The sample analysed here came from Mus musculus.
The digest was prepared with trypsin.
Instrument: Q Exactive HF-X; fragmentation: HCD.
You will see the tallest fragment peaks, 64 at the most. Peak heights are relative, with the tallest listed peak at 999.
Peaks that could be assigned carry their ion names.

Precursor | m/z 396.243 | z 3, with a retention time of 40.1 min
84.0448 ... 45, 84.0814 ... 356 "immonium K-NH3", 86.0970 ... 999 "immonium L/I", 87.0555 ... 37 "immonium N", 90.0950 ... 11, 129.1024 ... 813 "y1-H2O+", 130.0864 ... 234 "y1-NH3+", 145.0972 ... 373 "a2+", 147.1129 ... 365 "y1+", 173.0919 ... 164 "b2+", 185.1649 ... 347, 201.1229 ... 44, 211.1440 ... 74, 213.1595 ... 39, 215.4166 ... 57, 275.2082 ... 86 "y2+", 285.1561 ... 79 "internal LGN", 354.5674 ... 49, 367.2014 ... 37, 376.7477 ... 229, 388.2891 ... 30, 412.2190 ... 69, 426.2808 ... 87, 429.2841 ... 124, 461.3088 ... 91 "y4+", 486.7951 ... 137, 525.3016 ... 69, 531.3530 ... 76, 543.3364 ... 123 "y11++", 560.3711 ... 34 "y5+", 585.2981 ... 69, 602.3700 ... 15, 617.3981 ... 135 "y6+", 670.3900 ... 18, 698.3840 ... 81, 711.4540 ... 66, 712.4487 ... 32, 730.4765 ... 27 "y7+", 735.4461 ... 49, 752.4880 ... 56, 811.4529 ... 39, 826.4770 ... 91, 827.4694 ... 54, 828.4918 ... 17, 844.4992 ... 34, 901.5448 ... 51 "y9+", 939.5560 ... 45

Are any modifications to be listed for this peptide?
No, there is none to report.

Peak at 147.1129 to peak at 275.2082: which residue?
Taking the difference yields 128.0953, in agreement with lysine (K), residue mass 128.0950.

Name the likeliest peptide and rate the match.
TALGNLGVSVKK
Certainty: confident, 99%

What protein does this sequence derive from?
DNA-directed RNA polymerase I subunit RPA34 (Polr1g, Q76KJ5), residues 203 to 214.